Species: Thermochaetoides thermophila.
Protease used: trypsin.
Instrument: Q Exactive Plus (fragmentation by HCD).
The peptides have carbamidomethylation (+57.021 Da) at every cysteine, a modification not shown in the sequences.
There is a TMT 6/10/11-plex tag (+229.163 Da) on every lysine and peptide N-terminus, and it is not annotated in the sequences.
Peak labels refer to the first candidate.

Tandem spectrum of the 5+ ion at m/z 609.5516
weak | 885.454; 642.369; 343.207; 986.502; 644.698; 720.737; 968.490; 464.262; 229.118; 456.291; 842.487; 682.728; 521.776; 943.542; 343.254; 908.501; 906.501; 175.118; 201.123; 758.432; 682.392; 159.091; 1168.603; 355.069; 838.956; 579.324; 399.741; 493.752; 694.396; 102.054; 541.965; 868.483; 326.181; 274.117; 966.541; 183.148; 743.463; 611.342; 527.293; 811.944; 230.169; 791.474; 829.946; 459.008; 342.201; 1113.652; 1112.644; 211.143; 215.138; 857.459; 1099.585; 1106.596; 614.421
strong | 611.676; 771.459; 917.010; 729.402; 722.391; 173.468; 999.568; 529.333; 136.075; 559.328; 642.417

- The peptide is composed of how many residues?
  21 residues.

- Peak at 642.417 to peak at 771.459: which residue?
  Peak-to-peak difference 129.042; matches glutamate (E), residue mass 129.043.

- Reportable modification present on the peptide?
  No modifications to list.

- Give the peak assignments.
  y1 = 175.118 | y4^2 = 399.741 | y5^2 = 464.262 | y6^2 = 521.776 | y11^2 = 811.944 | y12^2 = 868.483 | y12^3 = 579.324 | y13^2 = 917.010 | y13^3 = 611.676 | y14^2 = 966.541 | y14^3 = 644.698 | y15^3 = 682.392 | y16^3 = 720.737 | y17^3 = 758.432 | b1 = 343.254 | b2 = 529.333 | b3 = 642.417 | b4 = 771.459 | b6 = 999.568 | b7 = 1112.644 | y13-NH3^2 = 908.501 | a3 = 614.421 | a4 = 743.463 | int(PI-CO) = 183.148 | int(LD-CO) = 201.123 | int(PI) = 211.143 | int(LD) = 229.118 | int(LDI) = 342.201 | E immonium = 102.054 | W immonium = 159.091 | intact tag = 230.169 | y15^3+i = 682.728 | b7+i = 1113.652

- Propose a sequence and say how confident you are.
  - LWLELDIVPIVLRPDDEHKER | firm